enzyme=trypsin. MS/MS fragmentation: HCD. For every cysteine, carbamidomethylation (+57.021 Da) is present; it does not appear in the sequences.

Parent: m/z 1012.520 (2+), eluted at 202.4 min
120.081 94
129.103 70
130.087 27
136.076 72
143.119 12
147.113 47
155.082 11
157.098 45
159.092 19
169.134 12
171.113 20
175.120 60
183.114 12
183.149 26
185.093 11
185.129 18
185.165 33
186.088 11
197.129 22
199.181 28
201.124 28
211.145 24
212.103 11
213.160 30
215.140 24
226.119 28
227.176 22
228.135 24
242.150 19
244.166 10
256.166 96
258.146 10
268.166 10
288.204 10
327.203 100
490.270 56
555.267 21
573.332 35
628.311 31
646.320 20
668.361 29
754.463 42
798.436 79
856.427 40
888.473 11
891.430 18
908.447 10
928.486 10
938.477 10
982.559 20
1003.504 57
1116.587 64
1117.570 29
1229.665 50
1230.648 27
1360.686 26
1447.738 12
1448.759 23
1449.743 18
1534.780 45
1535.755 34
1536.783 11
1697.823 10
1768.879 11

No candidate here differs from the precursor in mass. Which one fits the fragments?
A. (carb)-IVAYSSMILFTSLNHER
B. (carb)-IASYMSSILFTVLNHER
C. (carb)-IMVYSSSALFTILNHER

A fits best.

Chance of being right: 99%
Ion assignments:
y1 +R 175.120
y4 +NHE 555.267
y5 +L 668.361
y7 +TS 856.427
y8 +F 1003.504
y9 +L 1116.587
y10 +I 1229.665
y11 +M 1360.686
y12 +S 1447.738
y13 +S 1534.780
y14 +Y 1697.823
y15 +A 1768.879
b1 +(carb)-I 157.098
b2 +V 256.166
b3 +A 327.203
b4 +Y 490.270
b8 908.447
b6-18 646.320
a1 129.103
int VA-28 143.119
int VA 171.113
int SL-18 183.114
int IL-28 199.181
int SL 201.124
int IL 227.176
int LN 228.135
imm. F 120.081
imm. Y 136.076